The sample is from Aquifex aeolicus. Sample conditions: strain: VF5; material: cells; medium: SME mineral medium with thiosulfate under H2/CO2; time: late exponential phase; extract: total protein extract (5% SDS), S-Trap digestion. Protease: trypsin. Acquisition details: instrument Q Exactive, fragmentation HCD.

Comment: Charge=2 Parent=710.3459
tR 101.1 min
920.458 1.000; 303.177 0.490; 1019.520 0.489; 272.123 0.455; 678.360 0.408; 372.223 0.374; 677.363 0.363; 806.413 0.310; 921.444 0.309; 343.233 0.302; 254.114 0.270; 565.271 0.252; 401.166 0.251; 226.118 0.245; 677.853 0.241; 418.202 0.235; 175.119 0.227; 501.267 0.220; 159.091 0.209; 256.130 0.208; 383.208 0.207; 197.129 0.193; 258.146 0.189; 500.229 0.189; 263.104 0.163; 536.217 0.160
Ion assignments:
  175.12 y1
  303.18 y3
  418.20 y4
  565.27 y5
  678.36 y6
  806.41 y7
  920.46 y8
  1019.52 y9
  272.12 b2
  401.17 b3
  500.23 b4
  254.11 b2-H2O
  263.10 int. FD
Ranked matches: {"(fo)-KDEVNQLFDGAR": "high, 90%"}
Modified residues: formylation on the N-terminus; Molecular formula: C60H94N18O22; Mass error: -1.2 ppm; Matched intensity: 60%; Bond coverage: 9 of 11; Measured neutral mass: 1418.677 Da